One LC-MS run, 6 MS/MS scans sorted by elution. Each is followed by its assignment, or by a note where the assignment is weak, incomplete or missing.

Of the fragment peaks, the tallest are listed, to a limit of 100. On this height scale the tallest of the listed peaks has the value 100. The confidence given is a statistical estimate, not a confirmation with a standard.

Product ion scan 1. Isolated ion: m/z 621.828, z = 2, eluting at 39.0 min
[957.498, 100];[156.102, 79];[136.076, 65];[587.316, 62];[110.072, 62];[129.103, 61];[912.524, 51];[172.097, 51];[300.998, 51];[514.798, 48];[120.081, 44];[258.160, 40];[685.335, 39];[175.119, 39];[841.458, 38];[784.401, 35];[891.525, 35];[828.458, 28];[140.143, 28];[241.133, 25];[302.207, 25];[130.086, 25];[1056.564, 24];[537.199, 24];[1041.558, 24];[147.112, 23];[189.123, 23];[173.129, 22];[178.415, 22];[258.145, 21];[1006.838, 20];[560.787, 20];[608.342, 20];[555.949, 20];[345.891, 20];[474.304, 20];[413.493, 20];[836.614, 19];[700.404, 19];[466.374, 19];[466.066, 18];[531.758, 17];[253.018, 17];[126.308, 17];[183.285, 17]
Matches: {"WVEQLPK[+72.0211]DR": "90%"}
Chemical formula: C56H87N15O17
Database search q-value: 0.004
Ions assigned: 175.119 -> y1 | 258.160 -> a2 | 587.316 -> y4 | 700.404 -> y5 | 828.458 -> y6 | 957.498 -> y7 | 1056.564 -> y8

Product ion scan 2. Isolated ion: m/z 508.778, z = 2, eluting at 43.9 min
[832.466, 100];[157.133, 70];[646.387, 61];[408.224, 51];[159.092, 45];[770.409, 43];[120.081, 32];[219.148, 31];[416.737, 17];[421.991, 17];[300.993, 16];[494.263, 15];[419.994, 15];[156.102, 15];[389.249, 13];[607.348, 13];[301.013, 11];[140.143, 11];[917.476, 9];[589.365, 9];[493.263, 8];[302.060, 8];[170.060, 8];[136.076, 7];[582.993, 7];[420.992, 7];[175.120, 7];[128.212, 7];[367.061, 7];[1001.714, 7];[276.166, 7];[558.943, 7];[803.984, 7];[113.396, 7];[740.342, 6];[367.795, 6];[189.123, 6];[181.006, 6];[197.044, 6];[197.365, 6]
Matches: {"VFYLKM[+15.9949]K[+72.0211]": "55%", "VFYLK[+72.0211]M[+15.9949]K": "15%"}
Ions assigned (first sequence): 120.081 -> F immonium | 136.076 -> Y immonium | 219.148 -> a2 | 494.263 -> y3 | 607.348 -> y4 | 770.409 -> y5 | 917.476 -> y6

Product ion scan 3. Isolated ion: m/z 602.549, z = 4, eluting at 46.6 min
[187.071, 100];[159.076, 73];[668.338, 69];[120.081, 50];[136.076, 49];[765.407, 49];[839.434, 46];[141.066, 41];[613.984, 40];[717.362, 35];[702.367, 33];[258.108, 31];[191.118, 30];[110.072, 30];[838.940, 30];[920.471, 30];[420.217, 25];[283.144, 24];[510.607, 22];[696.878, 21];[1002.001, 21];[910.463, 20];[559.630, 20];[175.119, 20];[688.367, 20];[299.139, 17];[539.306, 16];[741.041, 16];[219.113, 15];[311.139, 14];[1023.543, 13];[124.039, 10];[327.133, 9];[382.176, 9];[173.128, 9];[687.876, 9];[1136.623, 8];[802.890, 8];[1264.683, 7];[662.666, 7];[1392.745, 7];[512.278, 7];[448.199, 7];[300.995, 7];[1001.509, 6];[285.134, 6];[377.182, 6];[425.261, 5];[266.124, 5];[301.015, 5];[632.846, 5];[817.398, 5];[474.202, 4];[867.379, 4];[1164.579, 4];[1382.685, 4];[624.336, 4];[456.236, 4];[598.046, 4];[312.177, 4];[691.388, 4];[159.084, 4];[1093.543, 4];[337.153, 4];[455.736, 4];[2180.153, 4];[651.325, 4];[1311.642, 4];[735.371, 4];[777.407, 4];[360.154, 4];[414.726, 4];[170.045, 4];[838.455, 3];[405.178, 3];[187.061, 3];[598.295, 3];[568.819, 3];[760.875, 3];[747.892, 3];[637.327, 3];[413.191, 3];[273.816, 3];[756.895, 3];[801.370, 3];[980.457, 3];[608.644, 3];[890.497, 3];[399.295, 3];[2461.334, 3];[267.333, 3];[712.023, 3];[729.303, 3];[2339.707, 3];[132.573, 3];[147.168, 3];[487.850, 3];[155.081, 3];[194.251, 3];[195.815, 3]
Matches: unassigned

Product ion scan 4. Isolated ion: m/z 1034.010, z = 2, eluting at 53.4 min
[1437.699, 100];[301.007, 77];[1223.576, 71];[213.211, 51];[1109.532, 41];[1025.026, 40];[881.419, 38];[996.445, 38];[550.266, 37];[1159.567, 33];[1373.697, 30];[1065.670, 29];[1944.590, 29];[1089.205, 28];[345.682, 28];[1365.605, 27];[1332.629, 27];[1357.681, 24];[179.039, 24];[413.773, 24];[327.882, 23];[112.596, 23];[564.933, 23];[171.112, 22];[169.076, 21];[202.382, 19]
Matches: {"GIESSGVTLNLDK[+72.0211]MM[+15.9949]QQK": "40%"}
Ions assigned: 171.112 -> b2 | 550.266 -> y4 | 881.419 -> y6 | 996.445 -> y7 | 1109.532 -> y8 | 1159.567 -> y9-CH4SO | 1223.576 -> y9 | 1373.697 -> y11-CH4SO | 1437.699 -> y11

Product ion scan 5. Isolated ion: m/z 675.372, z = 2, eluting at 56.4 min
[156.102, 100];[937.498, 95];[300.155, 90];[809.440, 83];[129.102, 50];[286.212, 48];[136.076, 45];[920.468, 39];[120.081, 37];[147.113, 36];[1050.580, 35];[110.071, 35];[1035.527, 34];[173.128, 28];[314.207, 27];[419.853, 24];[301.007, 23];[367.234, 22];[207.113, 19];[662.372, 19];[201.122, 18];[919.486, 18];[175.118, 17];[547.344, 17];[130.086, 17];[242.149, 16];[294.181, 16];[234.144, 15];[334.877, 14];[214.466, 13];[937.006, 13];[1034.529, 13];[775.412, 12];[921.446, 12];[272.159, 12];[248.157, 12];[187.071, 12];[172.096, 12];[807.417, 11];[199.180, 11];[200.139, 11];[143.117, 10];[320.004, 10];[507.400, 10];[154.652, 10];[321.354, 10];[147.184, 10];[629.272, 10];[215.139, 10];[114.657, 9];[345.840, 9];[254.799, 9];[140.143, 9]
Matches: {"ADLIQFDK[+72.0211]LSK": "90%"}
Chemical formula: C61H100N14O20
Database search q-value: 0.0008
Ions assigned: 120.081 -> F immonium | 129.102 -> y1-H2O | 130.086 -> y1-NH3 | 147.113 -> y1 | 173.128 -> internal-LS-CO | 187.071 -> b2 | 201.122 -> internal-LS | 234.144 -> y2 | 242.149 -> internal-IQ | 272.159 -> a3 | 286.212 -> internal-K[+72.0211]L-CO | 300.155 -> b3 | 314.207 -> internal-K[+72.0211]L | 547.344 -> y4 | 662.372 -> y5 | 809.440 -> y6 | 919.486 -> y7-H2O | 920.468 -> y7-NH3 | 937.498 -> y7 | 1050.580 -> y8

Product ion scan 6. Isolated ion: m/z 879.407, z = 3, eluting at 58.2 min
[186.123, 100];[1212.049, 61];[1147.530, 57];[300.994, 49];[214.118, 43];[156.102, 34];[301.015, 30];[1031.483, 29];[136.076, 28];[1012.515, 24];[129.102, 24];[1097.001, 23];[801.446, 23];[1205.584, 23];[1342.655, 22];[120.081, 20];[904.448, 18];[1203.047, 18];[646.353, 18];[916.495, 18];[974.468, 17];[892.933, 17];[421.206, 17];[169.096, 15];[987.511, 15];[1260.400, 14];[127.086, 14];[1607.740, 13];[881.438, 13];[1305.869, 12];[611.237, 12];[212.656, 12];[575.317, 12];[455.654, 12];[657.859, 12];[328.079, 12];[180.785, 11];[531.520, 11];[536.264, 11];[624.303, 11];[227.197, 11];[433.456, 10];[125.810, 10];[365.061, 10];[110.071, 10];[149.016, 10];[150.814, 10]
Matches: {"NVETMNYAEIEHSMNNLAEK[+72.0211]AR": "75%"}
Ions assigned: 110.071 -> H immonium | 136.076 -> Y immonium | 186.123 -> a2 | 214.118 -> b2 | 575.317 -> y4 | 646.353 -> y5 | 892.933 -> y15++ | 974.468 -> y16++ | 987.511 -> y8 | 1031.483 -> y17++ | 1097.001 -> y18++ | 1147.530 -> y19++ | 1203.047 -> y20-H2O++ | 1205.584 -> y10 | 1212.049 -> y20++ | 1342.655 -> y11

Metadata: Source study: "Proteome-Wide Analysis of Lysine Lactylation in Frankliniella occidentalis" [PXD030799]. This one is from Frankliniella sp. BIOUG14947-G11. Conditions of this sample: material: whole insect; extract: anti-lactyllysine immunoaffinity enrichment. Digested with trypsin. Recorded with HCD fragmentation (instrument: Q Exactive HF).